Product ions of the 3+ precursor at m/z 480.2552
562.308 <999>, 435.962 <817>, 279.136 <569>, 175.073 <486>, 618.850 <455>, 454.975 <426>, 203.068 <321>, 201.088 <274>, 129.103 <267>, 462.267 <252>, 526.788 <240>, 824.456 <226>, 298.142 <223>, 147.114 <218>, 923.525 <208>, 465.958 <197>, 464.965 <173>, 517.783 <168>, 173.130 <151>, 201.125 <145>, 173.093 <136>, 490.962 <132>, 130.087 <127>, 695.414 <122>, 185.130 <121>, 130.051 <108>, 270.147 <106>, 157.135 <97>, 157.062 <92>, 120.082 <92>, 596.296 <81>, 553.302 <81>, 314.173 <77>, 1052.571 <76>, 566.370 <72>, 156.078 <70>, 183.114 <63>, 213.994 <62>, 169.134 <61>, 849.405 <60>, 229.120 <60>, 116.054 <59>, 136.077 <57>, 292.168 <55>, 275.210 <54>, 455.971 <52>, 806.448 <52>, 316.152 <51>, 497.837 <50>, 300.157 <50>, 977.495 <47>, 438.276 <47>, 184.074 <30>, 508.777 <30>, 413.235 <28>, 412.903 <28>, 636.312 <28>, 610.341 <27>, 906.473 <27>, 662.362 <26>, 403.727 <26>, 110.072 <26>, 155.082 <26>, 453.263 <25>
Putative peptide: DSLAEVEEKYKK - 99%
Modified residues: none
Molecular formula: C63H103N15O23
Calculated mass: 1437.7351 Da
Precursor mass error: +6.0 ppm
Bonds covered: 11 of 11
Taxon: Homo sapiens
Observed mass: 1437.744 Da
Explained peaks: y1+ (147.114), y2+ (275.210), y3+ (438.276), y4+ (566.370), y5+ (695.414), y6+ (824.456), y7+ (923.525), y7++ (462.267), y8+ (1052.571), y8++ (526.788), y9++ (562.308), y10++ (618.850), y10+++ (412.903), y11++ (662.362), b2+ (203.068), b3+ (316.152), y1-H2O+ (129.103), y1-NH3+ (130.087), y6-H2O+ (806.448), y6-H2O++ (403.727), y7-H2O++ (453.263), y8-H2O++ (517.783), y9-H2O++ (553.302), y10-NH3++ (610.341), b3-H2O+ (298.142), a2+ (175.073), int. LA-CO (157.135), int. AE-CO (173.093), int. SL-CO (173.130), int. SL-H2O (183.114), int. LA (185.130), int. AE (201.088), int. SL (201.125), int. EV (229.120), int. KY (292.168), int. AEV (300.157), int. LAE (314.173), Y immonium (136.077), y10+++ 13C (413.235)

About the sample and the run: The sample was prepared from Homo sapiens. Digestion protease: trypsin. The spectra were recorded with HCD fragmentation.